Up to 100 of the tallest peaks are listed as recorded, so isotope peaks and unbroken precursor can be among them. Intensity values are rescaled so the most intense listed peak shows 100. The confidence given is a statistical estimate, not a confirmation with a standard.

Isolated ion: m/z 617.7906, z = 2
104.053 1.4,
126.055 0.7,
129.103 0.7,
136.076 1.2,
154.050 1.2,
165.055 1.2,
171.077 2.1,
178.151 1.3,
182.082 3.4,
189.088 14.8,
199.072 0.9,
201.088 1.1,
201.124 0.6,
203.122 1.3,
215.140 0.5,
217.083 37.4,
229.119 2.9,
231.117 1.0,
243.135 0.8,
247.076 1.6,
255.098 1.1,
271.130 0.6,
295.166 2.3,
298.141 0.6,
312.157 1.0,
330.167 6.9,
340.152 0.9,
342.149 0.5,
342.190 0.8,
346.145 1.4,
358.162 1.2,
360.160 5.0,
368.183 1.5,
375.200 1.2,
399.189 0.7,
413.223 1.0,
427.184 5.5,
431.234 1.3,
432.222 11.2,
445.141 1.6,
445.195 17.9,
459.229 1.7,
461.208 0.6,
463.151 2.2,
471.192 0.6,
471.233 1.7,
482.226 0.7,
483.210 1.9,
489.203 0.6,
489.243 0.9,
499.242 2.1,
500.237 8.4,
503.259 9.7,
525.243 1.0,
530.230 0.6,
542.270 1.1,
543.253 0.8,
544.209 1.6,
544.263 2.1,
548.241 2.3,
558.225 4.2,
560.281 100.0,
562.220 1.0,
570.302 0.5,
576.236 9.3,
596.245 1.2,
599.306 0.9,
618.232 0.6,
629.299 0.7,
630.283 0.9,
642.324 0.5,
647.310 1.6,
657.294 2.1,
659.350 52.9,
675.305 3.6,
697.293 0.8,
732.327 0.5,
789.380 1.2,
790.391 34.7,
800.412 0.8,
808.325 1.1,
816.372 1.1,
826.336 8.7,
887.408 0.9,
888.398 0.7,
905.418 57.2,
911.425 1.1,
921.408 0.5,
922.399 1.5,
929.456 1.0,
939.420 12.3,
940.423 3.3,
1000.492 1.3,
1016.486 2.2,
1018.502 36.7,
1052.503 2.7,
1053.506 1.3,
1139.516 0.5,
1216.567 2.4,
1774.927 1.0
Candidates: {"SELDMVGAGREA": "99%"}
PTMs: none
Molecular formula: C49H83N15O20S
Calculated monoisotopic mass: 1233.5660 Da
Intensity explained: 84%
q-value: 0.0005
Stretches of unproven order: S1-E2, E11-A12
Peak labels: y3 (375.200); y4 (432.222); y5 (503.259); y6 (560.281); y7 (659.350); y8 (790.391); y9 (905.418); y10 (1018.502); b2 (217.083); b3 (330.167); b4 (445.195); b5 (576.236); b6 (675.305); b7 (732.327); b10 (1016.486); y2-H2O (201.088); y6-H2O (542.270); y6-NH3 (543.253); y7-NH3 (642.324); y9-H2O (887.408); y9-NH3 (888.398); y10-H2O (1000.492); b2-H2O (199.072); b3-H2O (312.157); b4-H2O (427.184); b5-H2O (558.225); b6-H2O (657.294); b10-NH3++ (500.237); a2 (189.088); a5 (548.241); a6 (647.310); internal LD-CO (201.124); internal MV-CO (203.122); internal EL-CO (215.140); internal LD (229.119); internal MV (231.117); internal EL (243.135); internal DM (247.076); internal ELD-H2O (340.152); internal GAGR (342.190); internal DMV (346.145); internal ELD (358.162); internal LDM (360.160); internal LDMV (459.229); internal ELDM (489.203); M immonium (104.053)

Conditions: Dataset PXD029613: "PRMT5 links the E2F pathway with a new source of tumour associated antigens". Derived from Homo sapiens. Conditions of this sample: strain: HCT116; material: colon cancer cells. The spectra come from peptides that were not subjected to protease digestion. Instrument used: Orbitrap Fusion Lumos.